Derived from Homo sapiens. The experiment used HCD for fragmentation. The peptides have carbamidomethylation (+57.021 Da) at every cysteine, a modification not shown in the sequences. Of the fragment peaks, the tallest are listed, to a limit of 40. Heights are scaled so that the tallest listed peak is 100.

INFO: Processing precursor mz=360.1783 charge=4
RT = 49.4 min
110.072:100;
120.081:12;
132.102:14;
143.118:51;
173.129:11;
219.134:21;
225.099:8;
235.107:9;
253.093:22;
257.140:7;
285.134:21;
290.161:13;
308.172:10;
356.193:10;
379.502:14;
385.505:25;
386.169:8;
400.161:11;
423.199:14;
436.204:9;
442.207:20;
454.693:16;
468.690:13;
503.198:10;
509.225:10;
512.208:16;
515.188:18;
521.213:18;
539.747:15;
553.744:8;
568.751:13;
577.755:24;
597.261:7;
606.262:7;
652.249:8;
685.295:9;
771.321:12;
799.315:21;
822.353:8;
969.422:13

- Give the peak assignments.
  110.072 imm. H, 120.081 imm. F, 132.102 y1+, 143.118 a2+, 219.134 y2+, 225.099 internal HS, 253.093 internal HD, 257.140 internal HF-CO, 285.134 internal HF, 308.172 internal GLH, 356.193 y3+, 385.505 y9+++, 400.161 internal HDF, 423.199 y10+++, 436.204 b11+++, 442.207 y11+++, 509.225 y8++, 515.188 internal HDFD, 568.751 y9-H2O++, 577.755 y9++

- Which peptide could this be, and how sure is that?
    LGLHDFDHFHSL, 99%

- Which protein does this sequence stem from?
  RNA 5'-monophosphate methyltransferase (BCDIN3D, Q7Z5W3), residues 213 to 224.

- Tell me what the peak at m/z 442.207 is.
  The peak at m/z 442.207 comes from y11+++, that is, the last 11 residues (GLHDFDHFHSL), charge 3+.